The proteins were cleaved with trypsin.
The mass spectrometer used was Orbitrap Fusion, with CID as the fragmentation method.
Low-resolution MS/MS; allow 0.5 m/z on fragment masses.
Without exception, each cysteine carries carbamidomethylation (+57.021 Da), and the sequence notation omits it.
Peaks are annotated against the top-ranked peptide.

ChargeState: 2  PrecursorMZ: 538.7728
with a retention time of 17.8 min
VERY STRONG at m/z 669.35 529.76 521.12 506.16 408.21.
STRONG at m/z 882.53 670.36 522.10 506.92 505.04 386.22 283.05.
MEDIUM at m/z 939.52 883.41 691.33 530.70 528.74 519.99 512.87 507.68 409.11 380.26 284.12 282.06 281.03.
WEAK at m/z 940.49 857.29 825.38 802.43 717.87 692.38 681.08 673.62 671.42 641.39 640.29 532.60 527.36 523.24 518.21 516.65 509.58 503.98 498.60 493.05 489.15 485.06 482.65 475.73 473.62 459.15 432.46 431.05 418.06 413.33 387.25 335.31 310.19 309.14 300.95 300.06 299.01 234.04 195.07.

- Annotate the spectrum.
  386.22: y3
669.35: y6
335.31: y6++
825.38: y8
413.33: y8++
882.53: y9
939.52: y10
195.07: b2
309.14: b4
408.21: b5
691.33: b8
234.04: b3-H2O
380.26: a5
529.76: precursor-H2O++
387.25: y3 isotope
409.11: b5 isotope
670.36: y6 isotope
692.38: b8 isotope
883.41: y9 isotope
940.49: y10 isotope

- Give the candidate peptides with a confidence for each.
  HGGGVPADNPR, 0.99

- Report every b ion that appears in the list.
  b2, b4, b5 and b8.

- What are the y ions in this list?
  y3, y6, y8, y9 and y10.